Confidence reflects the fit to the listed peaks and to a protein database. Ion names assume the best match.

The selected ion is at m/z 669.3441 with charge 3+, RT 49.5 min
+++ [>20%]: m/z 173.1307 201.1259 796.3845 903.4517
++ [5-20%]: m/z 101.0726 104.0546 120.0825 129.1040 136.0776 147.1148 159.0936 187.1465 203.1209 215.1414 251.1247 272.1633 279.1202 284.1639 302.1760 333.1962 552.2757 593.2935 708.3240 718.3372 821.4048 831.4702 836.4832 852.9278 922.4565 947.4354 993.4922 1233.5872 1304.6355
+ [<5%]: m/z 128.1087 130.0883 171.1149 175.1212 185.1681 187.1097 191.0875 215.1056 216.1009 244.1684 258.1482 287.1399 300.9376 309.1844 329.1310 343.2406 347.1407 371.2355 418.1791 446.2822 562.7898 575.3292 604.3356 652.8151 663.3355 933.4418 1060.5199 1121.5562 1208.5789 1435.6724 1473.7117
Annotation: y1 +K (147.11) | y2 +W (333.20) | y3 +I (446.28) | y4 +E (575.33) | y7 +NED (933.44) | y10 +GDK (1233.59) | y11 +A (1304.64) | y11^2 (652.82) | y12 +M (1435.67) | y12^2 (718.34) | y14^2 +GV (796.38) | y15^2 +I (852.93) | y16^2 +T (903.45) | b2 +TV (201.13) | b3 +T (302.18) | y1-18 (129.10) | y1-17 (130.09) | b3-18 (284.16) | a2 (173.13) | prec-18^3 (663.34) | internal IG (171.11) | internal TI-28 (187.15) | internal TI (215.14) | internal TIG (272.16) | internal VTIG (371.24) | imm M (104.05) | imm W (159.09)
ID: TVTIGVMAGDKNEDEIWK (confidence 99%)
Modified residues: none; Calculated mass: 2004.9826 Da; Matched intensity: 62%; Bonds covered: 11 of 17

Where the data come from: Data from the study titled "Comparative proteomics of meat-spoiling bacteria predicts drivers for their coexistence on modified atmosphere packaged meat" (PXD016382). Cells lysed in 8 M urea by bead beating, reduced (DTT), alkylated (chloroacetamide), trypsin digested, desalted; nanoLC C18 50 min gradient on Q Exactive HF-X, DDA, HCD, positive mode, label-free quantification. The sample was digested using trypsin. Data were collected with HCD fragmentation on Q Exactive HF-X.